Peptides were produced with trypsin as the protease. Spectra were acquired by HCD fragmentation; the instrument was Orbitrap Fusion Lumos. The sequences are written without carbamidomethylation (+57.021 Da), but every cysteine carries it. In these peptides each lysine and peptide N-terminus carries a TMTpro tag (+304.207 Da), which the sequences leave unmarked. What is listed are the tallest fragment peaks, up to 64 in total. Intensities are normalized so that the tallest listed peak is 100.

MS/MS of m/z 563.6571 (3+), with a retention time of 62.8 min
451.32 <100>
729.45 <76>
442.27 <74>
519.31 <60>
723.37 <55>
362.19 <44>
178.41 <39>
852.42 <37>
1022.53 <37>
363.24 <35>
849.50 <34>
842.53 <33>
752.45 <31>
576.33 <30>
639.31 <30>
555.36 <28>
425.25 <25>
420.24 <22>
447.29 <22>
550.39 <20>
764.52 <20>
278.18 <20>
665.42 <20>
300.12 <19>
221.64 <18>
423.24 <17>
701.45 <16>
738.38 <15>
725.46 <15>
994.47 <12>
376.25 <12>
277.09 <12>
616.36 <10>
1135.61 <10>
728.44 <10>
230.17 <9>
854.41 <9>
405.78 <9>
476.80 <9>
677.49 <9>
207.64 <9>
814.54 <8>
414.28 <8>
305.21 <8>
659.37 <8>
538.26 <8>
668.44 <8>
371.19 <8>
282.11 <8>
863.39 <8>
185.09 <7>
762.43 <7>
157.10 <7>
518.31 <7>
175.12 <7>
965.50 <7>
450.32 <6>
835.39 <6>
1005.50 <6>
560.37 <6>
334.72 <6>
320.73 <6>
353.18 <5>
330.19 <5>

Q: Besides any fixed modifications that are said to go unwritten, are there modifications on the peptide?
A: Yes (oxidation on M4).

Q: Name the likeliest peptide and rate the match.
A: AAEM(ox)MASLLK 0.99

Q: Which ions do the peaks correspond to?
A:
m/z 451.32: y1
m/z 677.49: y3
m/z 764.52: y4
m/z 376.25: b1
m/z 447.29: b2
m/z 576.33: b3
m/z 723.37: b4
m/z 854.41: b5
m/z 659.37: b4-CH4SO
m/z 994.47: b7-H2O
m/z 305.21: whole tag
Probably co-isolated: DVPLLPSDVK, charge 3, m/z 564.35; its peaks: b2 519.31, y2 550.39, b3 616.36, y3 665.42, b4 729.45, y4 752.45, b5 842.53, y5 849.50